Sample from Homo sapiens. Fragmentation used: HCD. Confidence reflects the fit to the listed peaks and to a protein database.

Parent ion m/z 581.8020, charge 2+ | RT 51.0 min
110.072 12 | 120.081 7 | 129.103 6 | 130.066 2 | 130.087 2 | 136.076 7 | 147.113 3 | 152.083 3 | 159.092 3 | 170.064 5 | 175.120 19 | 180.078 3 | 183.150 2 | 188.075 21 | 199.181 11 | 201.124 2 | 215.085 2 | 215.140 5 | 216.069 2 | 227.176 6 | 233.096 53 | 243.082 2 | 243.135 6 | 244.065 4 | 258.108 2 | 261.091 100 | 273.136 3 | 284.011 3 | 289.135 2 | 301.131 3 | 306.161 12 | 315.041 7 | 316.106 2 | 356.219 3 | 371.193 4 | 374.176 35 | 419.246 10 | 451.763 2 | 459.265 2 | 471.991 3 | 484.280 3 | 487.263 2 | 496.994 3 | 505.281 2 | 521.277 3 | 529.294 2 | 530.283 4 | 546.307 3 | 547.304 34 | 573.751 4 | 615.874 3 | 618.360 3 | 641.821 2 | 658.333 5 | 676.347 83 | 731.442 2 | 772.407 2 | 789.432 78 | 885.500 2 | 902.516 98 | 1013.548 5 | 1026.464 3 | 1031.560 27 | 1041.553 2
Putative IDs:
- MELLEQLMR (confident, 99%)
Calculated monoisotopic mass: 1161.5886 Da; Cleavages seen: 8 of 8; Source protein: Leucine carboxyl methyltransferase 1 (LCMT1, Q9UIC8); Species: Homo sapiens; Measured neutral mass: 1161.589 Da; Order not shown by the fragments: none
Ions assigned:
261.091 → b2
902.516 → y7
676.347 → y5
789.432 → y6
233.096 → a2
374.176 → b3
547.304 → y4
1031.560 → y8
175.120 → y1
306.161 → y2
199.181 → int LL-CO
419.246 → y3
227.176 → int LL
243.135 → int EL
215.140 → int EL-CO
658.333 → y5-H2O
1013.548 → y8-H2O
530.283 → y4-NH3
371.193 → int LEQ
356.219 → int ELL
484.280 → int LLEQ
459.265 → a4
243.082 → b2-H2O
529.294 → y4-H2O
772.407 → y6-NH3
451.763 → y7 2+
289.135 → y2-NH3
258.108 → int EQ
487.263 → b4